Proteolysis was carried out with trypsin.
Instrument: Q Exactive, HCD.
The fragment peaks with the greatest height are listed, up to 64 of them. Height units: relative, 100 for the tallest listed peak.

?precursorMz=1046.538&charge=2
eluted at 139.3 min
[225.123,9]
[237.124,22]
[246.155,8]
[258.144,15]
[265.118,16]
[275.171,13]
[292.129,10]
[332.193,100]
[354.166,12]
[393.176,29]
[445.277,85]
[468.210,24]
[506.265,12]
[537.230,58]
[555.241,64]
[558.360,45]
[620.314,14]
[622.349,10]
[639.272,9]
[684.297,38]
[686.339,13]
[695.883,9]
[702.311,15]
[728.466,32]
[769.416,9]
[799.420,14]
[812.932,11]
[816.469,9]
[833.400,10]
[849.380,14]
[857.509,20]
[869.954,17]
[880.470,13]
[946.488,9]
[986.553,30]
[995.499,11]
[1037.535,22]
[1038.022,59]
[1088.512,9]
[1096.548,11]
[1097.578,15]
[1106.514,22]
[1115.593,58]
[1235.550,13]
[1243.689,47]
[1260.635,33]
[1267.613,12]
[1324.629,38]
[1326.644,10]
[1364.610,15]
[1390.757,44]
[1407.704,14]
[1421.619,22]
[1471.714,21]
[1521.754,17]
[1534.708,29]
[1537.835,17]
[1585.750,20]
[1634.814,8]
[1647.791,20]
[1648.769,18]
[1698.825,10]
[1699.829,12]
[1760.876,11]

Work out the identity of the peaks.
[(275.171, "y2"), (332.193, "y3"), (445.277, "y4"), (558.360, "y5"), (728.466, "y7"), (857.509, "y8"), (986.553, "y9"), (1115.593, "y10"), (1243.689, "y11"), (622.349, "y11 2+"), (1390.757, "y12"), (695.883, "y12 2+"), (1537.835, "y13"), (769.416, "y13 2+"), (812.932, "y14 2+"), (869.954, "y15 2+"), (225.123, "b2"), (354.166, "b3"), (468.210, "b4"), (555.241, "b5"), (702.311, "b6"), (849.380, "b7"), (1106.514, "b9"), (1235.550, "b10"), (1364.610, "b11"), (1421.619, "b12"), (1534.708, "b13"), (1647.791, "b14"), (1760.876, "b15"), (258.144, "y2-NH3"), (1097.578, "y10-H2O"), (537.230, "b5-H2O"), (684.297, "b6-H2O"), (1088.512, "b9-H2O"), (1037.535, "precursor-H2O 2+"), (1038.022, "precursor-NH3 2+")]

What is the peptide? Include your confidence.
(-17.03)-QLENSFFKEEEGIILGQK - very strong, 99%
Likely interfering peptide: TYQLNFGGNTDFLNM(+15.99)LAR, 2+, precursor 1046.00. Ions: y2 246.155, b2 265.118, b3 393.176, y5 620.314, y7 880.470, y8 995.499, y9 1096.548, y11 1267.613, y12 1324.629, y14 1585.750, y15 1698.825